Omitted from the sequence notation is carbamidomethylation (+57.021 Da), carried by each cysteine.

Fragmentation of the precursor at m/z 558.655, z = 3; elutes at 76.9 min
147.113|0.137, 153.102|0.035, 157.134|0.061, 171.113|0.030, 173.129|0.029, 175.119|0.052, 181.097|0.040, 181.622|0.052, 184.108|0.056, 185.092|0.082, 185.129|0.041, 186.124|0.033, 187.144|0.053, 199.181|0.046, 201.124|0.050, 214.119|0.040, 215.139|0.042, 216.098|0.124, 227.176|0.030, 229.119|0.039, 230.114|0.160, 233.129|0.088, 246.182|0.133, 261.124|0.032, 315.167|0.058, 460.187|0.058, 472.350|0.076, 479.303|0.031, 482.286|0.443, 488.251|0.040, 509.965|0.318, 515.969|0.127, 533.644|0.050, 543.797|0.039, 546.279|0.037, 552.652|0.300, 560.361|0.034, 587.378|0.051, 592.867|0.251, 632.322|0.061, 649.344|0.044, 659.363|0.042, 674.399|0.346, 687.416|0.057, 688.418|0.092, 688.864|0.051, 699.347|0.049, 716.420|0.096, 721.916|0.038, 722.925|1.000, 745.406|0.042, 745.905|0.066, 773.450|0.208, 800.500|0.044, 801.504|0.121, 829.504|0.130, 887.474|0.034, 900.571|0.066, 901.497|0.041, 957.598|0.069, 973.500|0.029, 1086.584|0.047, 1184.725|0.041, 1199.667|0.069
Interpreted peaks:
147.113  y1
171.113  internal GI
199.181  internal LI-CO
201.124  internal DL-CO
227.176  internal LI
229.119  internal DL
230.114  b3
233.129  internal PY-CO
246.182  y2
261.124  internal PY
472.350  y4
479.303  y8^2
482.286  y13^3
488.251  internal PYGGI
515.969  y14^3
552.652  precursor-H2O^3
587.378  y5
592.867  y11^2
649.344  b13-H2O^2
674.399  y12^2
699.347  b8-H2O
716.420  y6
722.925  y13^2
773.450  y14^2
829.504  y7
957.598  y8
1184.725  y11
Possible peptides:
- GATPYGGIKLEDLIVK (99%)
Modifications: none; Formula: C77H128N18O23; Bond coverage: 11 of 15; Protein's organism: Cricetulus griseus

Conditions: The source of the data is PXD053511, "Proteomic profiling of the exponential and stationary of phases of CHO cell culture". The biological source of the sample is Cricetulus griseus. A non-antibody-producing CHO-K1GS cell line was grown in shake flasks to compare the proteome of exponential and stationary growth phases. Cells were harvested at 96 h (exponential, n = 4 flasks) and at 168 h (stationary, n = 4 flasks) after seeding. The sample: strain: CHO-K1GS (non-antibody producing); material: cell pellet; medium: CD FortiCHO with 4 mM L-glutamine; treatment: cycloheximide before harvest; dose: 100 µg/ml for 5 min; time: 96 h (exponential phase). Enzymatic digestion was performed using trypsin. Acquisition: HCD on Orbitrap Eclipse.